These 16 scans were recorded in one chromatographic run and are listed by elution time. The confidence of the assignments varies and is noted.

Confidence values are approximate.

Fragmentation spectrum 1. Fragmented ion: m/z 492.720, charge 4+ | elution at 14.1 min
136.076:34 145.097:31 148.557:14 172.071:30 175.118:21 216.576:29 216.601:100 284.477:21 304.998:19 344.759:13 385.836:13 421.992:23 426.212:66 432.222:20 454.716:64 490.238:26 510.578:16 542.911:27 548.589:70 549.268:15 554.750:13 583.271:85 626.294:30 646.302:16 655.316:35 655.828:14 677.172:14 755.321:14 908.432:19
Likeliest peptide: unassigned

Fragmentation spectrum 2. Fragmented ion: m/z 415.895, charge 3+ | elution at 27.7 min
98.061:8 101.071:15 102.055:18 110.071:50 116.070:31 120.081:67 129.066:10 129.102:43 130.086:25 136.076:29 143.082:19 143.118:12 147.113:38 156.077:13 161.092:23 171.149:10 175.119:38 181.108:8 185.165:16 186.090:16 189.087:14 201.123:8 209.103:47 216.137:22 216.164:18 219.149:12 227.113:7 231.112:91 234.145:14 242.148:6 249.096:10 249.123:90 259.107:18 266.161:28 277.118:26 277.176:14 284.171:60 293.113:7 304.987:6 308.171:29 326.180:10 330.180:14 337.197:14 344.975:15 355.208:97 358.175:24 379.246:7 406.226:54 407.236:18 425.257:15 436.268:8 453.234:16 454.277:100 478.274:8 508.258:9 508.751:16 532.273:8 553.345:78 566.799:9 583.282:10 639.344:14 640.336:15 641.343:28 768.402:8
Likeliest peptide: IVQHEVDHLR, toss-up, 60%
Fragment matches:
101.071 Q immonium
102.055 E immonium
110.071 H immonium
175.119 y1
185.165 a2
425.257 y3
453.234 y7^2
478.274 b4
508.258 y8-H2O^2
508.751 y8-NH3^2
566.799 y9^2
768.402 y6

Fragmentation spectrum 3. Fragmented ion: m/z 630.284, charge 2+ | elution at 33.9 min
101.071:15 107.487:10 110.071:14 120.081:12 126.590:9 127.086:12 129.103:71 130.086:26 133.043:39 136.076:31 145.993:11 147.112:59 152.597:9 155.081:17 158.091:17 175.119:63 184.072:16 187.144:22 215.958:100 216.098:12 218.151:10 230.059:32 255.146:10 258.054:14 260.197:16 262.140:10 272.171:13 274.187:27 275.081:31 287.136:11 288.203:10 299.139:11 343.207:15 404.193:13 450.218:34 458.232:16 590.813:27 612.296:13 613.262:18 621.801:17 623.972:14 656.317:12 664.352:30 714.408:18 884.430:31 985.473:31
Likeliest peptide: C(cam)NTGYTLSTDK, very likely, 90%
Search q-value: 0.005
Fragment matches:
129.103 y1-H2O
130.086 y1-NH3
133.043 a1
136.076 Y immonium
147.112 y1
258.054 b2-NH3
262.140 y2
275.081 b2
450.218 y4
664.352 y6
884.430 y8
985.473 y9

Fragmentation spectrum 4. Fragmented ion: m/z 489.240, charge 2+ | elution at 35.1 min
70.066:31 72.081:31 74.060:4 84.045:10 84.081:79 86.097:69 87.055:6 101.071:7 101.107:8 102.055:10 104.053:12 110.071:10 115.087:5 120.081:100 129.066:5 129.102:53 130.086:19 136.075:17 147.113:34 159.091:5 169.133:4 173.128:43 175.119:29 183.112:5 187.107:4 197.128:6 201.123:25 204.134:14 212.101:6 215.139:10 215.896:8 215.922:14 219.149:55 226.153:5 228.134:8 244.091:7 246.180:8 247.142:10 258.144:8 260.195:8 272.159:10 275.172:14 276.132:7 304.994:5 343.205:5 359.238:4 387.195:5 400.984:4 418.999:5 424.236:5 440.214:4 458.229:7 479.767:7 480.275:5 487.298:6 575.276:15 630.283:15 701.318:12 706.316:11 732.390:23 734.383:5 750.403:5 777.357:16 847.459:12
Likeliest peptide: SLAMTSPDR, likely, 75%
Fragment matches:
70.066 P immonium
74.060 T immonium
86.097 L/I immonium
104.053 M immonium
173.128 a2
175.119 y1
183.112 b2-H2O
201.123 b2
272.159 b3
387.195 y3
575.276 y5
706.316 y6
777.357 y7

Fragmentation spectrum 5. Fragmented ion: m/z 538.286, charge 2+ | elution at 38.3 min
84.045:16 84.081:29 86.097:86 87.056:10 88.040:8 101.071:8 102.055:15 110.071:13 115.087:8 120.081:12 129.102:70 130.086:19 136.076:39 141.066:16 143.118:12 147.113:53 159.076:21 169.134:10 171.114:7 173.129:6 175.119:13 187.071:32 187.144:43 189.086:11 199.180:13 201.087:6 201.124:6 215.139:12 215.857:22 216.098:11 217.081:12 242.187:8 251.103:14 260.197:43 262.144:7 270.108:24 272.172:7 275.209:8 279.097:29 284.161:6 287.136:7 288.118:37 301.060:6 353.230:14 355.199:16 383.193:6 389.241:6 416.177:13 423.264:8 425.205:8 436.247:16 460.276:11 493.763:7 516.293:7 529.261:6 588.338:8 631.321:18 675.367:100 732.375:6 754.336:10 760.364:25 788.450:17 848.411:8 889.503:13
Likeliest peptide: ADTISQAELK, near certain, 99%
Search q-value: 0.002
Fragment matches:
84.045 E-H2O immonium
84.081 K-NH3 immonium
86.097 L/I immonium
88.040 D immonium
101.071 Q immonium
102.055 E immonium
129.102 y1-H2O
130.086 y1-NH3
147.113 y1
159.076 a2
173.129 int(IS-CO)
187.071 b2
187.144 int(TI-CO)
189.086 int(DT-CO)
201.087 int(AE)
201.124 int(IS)
215.139 int(TI)
216.098 int(SQ)
217.081 int(DT)
242.187 y2-H2O
260.197 y2
270.108 b3-H2O
287.136 int(SQA)
288.118 b3
383.193 b4-H2O
389.241 y3
416.177 int(SQAE)
436.247 y8-H2O^2
460.276 y4
493.763 y9-H2O^2
588.338 y5
675.367 y6
788.450 y7
889.503 y8

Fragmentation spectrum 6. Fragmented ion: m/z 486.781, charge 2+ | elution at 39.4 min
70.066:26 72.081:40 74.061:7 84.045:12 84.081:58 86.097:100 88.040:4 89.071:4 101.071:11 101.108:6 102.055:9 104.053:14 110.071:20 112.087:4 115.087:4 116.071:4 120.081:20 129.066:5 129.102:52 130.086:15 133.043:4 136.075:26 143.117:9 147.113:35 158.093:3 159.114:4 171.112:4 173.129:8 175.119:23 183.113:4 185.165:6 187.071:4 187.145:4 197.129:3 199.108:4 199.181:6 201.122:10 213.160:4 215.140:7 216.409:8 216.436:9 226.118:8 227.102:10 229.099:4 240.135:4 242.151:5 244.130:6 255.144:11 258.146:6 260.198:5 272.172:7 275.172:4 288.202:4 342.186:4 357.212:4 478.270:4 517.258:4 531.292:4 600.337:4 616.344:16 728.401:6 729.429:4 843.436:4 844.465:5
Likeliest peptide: KDIPMLQK, likely, 75%
Fragment matches:
70.066 P immonium
84.045 Q-NH3 immonium
84.081 K-NH3 immonium
86.097 L/I immonium
88.040 D immonium
101.071 Q immonium
101.108 a1
104.053 M immonium
129.102 y1-H2O
130.086 y1-NH3
147.113 y1
226.118 b2-H2O
227.102 b2-NH3
244.130 b2
258.146 y2-NH3
275.172 y2
342.186 int(IPM)
357.212 b3
478.270 precursor-NH3^2
616.344 y5
729.429 y6
844.465 y7

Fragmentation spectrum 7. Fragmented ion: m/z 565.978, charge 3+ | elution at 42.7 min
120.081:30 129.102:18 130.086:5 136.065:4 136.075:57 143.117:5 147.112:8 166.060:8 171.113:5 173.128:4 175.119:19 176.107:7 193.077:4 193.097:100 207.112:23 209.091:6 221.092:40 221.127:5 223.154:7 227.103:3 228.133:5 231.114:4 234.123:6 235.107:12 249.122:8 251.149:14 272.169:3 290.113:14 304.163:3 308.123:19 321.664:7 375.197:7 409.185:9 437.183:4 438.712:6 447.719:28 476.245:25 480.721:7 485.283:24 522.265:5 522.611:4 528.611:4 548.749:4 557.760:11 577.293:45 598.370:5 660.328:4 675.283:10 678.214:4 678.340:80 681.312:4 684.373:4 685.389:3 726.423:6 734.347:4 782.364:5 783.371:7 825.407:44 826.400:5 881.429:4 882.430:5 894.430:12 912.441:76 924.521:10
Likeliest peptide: LHTYKEPTQIPNVR, likely, 80%
Fragment matches:
136.075 Y immonium
175.119 y1
223.154 a2
251.149 b2
485.283 y4
598.370 y5
726.423 y6
924.521 y8
Likely also present: GYSFTTTAER (2+, m/z 566.77): b2 221.092, y2 304.163, b3 308.123, y3 375.197, y4 476.245, y5 577.293, y6 678.340, y7 825.407, y8 912.441

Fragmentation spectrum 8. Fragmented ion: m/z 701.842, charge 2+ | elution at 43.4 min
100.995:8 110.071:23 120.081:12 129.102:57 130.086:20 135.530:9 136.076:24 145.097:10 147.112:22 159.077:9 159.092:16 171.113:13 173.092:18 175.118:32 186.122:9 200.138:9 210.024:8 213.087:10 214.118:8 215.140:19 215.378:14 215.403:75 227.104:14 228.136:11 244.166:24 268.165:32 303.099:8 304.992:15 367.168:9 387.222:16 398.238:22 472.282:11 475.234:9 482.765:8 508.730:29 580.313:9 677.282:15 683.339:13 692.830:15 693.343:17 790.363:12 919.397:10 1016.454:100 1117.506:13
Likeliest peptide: ATLTPEIC(cam)NNNR, near certain, 99%
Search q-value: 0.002
Fragment matches:
145.097 a2
173.092 b2
175.118 y1
268.165 b3-H2O
387.222 b4
508.730 y8^2
677.282 y5
692.830 precursor-H2O^2
790.363 y6
919.397 y7
1016.454 y8
1117.506 y9

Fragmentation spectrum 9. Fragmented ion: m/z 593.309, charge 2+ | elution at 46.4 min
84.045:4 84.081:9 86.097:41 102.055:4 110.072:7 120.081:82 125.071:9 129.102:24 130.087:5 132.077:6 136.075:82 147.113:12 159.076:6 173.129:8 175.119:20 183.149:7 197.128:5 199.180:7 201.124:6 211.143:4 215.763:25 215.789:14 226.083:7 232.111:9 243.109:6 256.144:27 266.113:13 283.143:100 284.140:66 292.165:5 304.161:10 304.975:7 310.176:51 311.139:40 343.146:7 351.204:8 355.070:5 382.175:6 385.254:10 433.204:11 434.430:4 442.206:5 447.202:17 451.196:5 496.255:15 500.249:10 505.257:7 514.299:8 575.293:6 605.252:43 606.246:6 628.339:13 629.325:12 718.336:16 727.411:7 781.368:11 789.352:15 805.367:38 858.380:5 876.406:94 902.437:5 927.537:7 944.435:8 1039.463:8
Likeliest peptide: no peptide assigned
A peptide near this m/z would explain some peaks: FYASIGDEER (2+, m/z 593.77): y1 175.119, y2 304.161, b2 311.139, b3 382.175, y3 433.204, y5 605.252, y6 718.336, y7 805.367, y8 876.406, y9 1039.463

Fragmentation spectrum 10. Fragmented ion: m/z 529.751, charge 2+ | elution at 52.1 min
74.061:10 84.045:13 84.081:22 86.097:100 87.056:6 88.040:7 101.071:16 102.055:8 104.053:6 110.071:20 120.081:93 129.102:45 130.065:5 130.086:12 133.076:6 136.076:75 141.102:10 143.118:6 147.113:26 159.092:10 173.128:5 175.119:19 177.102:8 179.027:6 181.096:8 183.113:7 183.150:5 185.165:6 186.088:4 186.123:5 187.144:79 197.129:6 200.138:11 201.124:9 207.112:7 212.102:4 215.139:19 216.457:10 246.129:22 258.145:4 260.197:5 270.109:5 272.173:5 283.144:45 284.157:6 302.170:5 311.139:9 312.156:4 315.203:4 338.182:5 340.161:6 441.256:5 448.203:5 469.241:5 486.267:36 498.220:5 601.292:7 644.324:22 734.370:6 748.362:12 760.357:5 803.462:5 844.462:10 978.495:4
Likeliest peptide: FYFDPNQK, likely, 80%
Fragment matches:
84.045 Q-NH3 immonium
84.081 K-NH3 immonium
87.056 N immonium
88.040 D immonium
101.071 Q immonium
120.081 F immonium
129.102 y1-H2O
130.086 y1-NH3
136.076 Y immonium
147.113 y1
258.145 y2-NH3
283.144 a2
311.139 b2
340.161 int(PNQ)
469.241 y4-NH3
486.267 y4
601.292 y5
748.362 y6

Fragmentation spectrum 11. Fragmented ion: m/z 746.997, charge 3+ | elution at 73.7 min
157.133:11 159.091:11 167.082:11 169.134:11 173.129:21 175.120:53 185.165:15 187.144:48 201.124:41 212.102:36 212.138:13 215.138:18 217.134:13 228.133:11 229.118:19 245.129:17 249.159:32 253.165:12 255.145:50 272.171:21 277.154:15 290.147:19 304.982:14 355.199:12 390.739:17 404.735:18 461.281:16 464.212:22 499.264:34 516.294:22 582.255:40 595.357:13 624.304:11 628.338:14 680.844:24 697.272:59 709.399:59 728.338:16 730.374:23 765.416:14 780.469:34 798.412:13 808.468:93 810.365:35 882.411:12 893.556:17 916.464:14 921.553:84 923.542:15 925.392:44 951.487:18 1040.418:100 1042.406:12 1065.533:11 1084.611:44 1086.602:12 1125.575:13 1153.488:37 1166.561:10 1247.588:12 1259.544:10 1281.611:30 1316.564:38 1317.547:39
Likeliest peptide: not identified

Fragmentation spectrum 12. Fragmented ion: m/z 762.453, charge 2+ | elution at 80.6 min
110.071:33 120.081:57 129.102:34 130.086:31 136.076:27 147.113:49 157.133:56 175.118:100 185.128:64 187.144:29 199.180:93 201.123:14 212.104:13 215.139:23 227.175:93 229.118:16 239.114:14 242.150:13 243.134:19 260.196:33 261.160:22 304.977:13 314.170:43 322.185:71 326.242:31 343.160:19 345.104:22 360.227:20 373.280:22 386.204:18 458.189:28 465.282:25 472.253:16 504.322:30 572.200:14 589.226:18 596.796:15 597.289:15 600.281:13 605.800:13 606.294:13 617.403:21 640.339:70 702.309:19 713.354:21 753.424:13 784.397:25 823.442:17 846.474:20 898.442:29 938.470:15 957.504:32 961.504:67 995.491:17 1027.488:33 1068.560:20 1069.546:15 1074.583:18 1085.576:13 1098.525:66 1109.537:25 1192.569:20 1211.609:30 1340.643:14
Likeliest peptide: unknown

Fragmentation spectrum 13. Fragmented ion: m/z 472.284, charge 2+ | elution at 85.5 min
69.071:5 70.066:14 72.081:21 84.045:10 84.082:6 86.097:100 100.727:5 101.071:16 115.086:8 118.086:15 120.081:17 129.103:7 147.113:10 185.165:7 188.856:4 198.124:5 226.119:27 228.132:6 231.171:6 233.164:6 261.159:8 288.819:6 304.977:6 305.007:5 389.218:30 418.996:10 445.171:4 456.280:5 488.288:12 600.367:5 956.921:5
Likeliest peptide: IFQVPQIV, likely, 80%
Fragment matches:
70.066 P immonium
72.081 V immonium
84.045 Q-NH3 immonium
86.097 L/I immonium
101.071 Q immonium
118.086 y1
120.081 F immonium
198.124 int(PQ-CO)
226.119 int(PQ)
228.132 int(QV)
231.171 y2
233.164 a2
261.159 b2
389.218 b3
456.280 y4
488.288 b4

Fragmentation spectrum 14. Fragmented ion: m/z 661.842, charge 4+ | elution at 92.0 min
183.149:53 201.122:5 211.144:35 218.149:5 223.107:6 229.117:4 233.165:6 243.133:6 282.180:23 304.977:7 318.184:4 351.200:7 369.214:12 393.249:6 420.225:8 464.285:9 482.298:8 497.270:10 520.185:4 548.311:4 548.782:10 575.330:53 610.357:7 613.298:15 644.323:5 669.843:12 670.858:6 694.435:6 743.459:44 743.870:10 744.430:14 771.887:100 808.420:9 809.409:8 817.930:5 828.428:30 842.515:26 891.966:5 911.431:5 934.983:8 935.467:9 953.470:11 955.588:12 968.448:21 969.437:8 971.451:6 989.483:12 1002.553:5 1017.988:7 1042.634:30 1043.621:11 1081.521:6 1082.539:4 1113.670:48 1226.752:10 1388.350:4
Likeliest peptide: DKGPVIESYIGFIESYRDPFGVR, very likely, 90%
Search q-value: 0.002
Fragment matches:
497.270 b5
548.782 y9^2
575.330 y5
610.357 b6
613.298 y10^2
669.843 y11^2
771.887 y13^2
808.420 b8-H2O
809.409 b8-NH3
828.428 y14^2
953.470 y16^2
989.483 b9
1017.988 y17^2

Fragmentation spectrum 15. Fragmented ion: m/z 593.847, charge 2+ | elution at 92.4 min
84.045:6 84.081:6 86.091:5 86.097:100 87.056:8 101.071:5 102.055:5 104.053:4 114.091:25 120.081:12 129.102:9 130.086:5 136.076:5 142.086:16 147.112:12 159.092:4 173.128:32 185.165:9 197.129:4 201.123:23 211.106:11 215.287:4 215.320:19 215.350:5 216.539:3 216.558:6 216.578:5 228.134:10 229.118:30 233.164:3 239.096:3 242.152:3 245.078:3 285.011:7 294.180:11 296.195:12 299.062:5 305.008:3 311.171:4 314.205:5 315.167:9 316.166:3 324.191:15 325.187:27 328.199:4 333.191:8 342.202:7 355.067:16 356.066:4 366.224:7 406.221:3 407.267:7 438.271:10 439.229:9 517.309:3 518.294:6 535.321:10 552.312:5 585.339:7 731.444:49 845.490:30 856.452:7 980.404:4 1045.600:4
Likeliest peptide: (ac)-VSLNPVQIFK, near certain, 99%
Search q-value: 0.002
Fragment matches:
84.045 Q-NH3 immonium
84.081 K-NH3 immonium
86.097 L/I immonium
87.056 N immonium
101.071 Q immonium
114.091 a1
120.081 F immonium
129.102 y1-H2O
130.086 y1-NH3
142.086 b1
147.112 y1
197.129 int(PV)
201.123 a2
211.106 b2-H2O
228.134 int(LN)
229.118 b2
242.152 int(QI)
294.180 y2
311.171 int(NPV)
314.205 a3
315.167 int(SLN)
324.191 b3-H2O
325.187 int(LNP)
342.202 b3
366.224 y6^2
407.267 y3
438.271 int(PVQI)
439.229 int(NPVQ)
517.309 y4-H2O
518.294 y4-NH3
535.321 y4
585.339 int(PVQIF)
731.444 y6
845.490 y7
1045.600 y9

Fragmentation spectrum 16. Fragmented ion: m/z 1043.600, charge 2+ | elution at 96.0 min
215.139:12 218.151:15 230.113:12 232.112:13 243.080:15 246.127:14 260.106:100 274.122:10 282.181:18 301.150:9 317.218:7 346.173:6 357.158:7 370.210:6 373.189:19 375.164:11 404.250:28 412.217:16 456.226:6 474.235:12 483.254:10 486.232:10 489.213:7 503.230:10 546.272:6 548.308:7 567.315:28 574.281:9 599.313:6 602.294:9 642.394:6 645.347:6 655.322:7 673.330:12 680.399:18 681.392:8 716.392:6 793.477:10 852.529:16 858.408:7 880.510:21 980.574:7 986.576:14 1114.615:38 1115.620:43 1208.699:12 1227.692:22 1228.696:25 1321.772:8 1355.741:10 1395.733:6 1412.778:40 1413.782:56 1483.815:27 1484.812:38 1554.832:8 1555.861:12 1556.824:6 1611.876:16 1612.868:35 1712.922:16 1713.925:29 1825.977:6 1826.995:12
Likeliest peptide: NPPLTELLDLQPLPVSALR, very likely, 90%
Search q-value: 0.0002
Fragment matches:
642.394 y6
852.529 y8
880.510 y16-H2O^2
986.576 y18^2
1208.699 y11
1321.772 y12
Likely also present: VC(cam)ITGAAGQIAYSLLYSVAK (2+, m/z 1043.06): y2 218.151, b2 260.106, y3 317.218, b3 373.189, y4 404.250, b4 474.235, y5 567.315, b6 602.294, b7 673.330, y6 680.399, y7 793.477, b9 858.408, y10 1114.615, y11 1227.692, y13 1412.778, y14 1483.815, y16 1611.876, y17 1712.922

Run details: The protein sample was treated with trypsin for digestion. Fragment spectra were generated by HCD and measured on Q Exactive HF-X.